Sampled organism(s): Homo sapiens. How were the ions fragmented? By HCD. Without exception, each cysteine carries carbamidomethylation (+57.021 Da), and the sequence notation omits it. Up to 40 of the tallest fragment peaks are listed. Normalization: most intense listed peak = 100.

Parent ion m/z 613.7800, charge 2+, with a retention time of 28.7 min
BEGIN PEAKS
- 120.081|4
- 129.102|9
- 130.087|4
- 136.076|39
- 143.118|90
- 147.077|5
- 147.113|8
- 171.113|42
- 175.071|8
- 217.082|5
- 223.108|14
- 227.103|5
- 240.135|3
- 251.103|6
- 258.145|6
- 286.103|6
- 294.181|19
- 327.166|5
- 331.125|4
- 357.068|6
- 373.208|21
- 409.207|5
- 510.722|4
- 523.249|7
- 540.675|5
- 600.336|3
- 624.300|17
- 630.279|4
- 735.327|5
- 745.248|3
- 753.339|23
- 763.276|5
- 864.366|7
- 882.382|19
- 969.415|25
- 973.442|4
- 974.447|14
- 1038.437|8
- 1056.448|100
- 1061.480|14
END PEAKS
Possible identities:
#1 AVSSEETNDFK	almost certain, 99%
Elemental formula: C51H79N13O22
Intensity explained: 74%
Backbone bonds with an ion: 9 of 10
Protein: Osteopontin (SPP1, P10451)
Organism: Homo sapiens
Neutral mass: 1225.545 Da
Peaks accounted for:
Imm-F: 120.081
y1-H2O+: 129.102
y1-NH3+: 130.087
a2+: 143.118
int SS-CO: 147.077
y1+: 147.113
b2+: 171.113
int SS: 175.071
int SE: 217.082
b3-H2O+: 240.135
b3+: 258.145
y2+: 294.181
b4-H2O+: 327.166
int TND: 331.125
y3+: 409.207
y4+: 523.249
y5+: 624.300
y6-H2O+: 735.327
y6+: 753.339
y7-H2O+: 864.366
y7+: 882.382
y8+: 969.415
y9-H2O+: 1038.437
y9+: 1056.448